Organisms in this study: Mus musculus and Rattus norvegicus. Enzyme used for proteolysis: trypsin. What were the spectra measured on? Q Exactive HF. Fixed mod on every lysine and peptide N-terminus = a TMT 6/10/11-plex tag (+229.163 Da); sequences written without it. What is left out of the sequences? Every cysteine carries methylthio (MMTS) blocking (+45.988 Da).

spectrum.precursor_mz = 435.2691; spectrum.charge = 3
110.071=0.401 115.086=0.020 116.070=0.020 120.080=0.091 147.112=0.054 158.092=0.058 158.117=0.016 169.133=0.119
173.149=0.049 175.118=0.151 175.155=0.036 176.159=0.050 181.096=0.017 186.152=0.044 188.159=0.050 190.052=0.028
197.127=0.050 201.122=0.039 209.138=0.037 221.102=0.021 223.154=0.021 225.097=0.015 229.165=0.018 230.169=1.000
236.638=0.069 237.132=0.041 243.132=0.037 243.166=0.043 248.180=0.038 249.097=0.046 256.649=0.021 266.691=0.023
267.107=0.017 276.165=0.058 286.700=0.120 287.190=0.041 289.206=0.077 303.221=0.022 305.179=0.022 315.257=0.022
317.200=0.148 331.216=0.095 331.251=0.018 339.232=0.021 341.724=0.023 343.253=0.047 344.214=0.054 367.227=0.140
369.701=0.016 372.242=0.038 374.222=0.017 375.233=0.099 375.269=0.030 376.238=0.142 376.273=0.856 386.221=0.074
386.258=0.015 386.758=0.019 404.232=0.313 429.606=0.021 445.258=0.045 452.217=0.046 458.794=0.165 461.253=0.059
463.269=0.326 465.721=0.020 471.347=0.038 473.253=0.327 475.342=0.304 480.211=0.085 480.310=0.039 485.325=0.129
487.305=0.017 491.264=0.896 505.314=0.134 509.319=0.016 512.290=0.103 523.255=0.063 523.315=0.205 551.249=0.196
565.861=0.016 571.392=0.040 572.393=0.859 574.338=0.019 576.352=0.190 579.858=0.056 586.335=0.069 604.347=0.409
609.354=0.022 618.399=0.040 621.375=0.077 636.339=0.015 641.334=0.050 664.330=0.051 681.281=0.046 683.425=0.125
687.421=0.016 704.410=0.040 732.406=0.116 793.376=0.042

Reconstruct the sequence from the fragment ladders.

The precursor ion (m/z 435.2691, charge 3+) has a neutral mass of 1302.785 Da.

y-ion series, C-terminus onward, starting at 19.018 (water plus a proton):
y1 376.273: +357.255 = K(+229.16)
y2 475.342: +99.069 = V
y3 572.393: +97.051 = P
Subtracting the last y ion from MH+: 731.40 = an unassigned stretch

b series, read from the N-terminus, beginning at a proton (1.007):
b1 317.200: +316.193 = S with the terminal +229.16
b2 404.232: +87.032 = S
b3 491.264: +87.032 = S
b4 604.347: +113.083 = L/I
b5 732.406: +128.059 = Q
Mass difference, last b ion to MH+ minus H2O: 553.38 = an unassigned stretch

The peptide comes out as SSSLQPVK, calculated mass 1302.791 Da. Note that the steps do not separate L from I.

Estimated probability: 0.99
Peak annotations:
376.273  y1
475.342  y2
572.393  y3
286.700  y3++
317.200  b1
404.232  b2
491.264  b3
604.347  b4
732.406  b5
683.425  y4-NH3
386.221  b2-H2O
473.253  b3-H2O
586.335  b4-H2O
289.206  a1
376.238  a2
463.269  a3
576.352  a4
704.410  a5
169.133  int PV-CO
197.127  int PV
201.122  int SL
230.169  tag ion